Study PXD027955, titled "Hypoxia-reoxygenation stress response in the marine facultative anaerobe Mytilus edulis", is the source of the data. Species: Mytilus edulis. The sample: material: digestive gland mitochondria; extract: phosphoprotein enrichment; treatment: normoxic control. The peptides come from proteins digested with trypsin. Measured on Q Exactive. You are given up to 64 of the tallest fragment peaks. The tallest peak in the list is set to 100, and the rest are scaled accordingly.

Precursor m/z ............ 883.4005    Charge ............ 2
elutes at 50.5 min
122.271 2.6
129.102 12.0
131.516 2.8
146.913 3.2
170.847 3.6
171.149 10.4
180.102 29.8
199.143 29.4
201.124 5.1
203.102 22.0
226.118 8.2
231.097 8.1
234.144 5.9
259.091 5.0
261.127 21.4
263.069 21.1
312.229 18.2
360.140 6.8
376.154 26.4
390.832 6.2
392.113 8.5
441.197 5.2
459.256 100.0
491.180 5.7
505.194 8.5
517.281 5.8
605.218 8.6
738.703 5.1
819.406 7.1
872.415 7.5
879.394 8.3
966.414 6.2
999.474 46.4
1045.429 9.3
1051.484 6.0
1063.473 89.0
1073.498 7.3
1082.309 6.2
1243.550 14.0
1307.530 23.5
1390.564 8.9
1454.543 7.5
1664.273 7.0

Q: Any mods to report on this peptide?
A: Reportable modification: yes; oxidation on M4 and oxidation on M11.

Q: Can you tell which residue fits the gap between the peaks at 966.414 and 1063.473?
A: The gap amounts to 97.059; the matching residue is proline (P) at residue mass 97.053.

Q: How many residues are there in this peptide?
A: Its length is 16 residues.

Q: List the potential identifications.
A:
1) VVLM(+15.99)DEPSTGM(+15.99)DPQSK (very high)

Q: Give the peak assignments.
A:
y2 +SK	234.144
y8	879.394
y9 +S	966.414
y10 +P	1063.473
b2 +VV	199.143
b3 +L	312.229
b4 +M(+15.99)	459.256
b12	1307.530
y1-H2O	129.102
y10-CH4SO	999.474
b12-CH4SO	1243.550
a2	171.149
internal PQ	226.118
internal LM(+15.99)	261.127
internal M(+15.99)D	263.069
internal LM(+15.99)D	376.154
internal M(+15.99)DE	392.113
internal LM(+15.99)DE	505.194
internal PSTGM(+15.99)D	605.218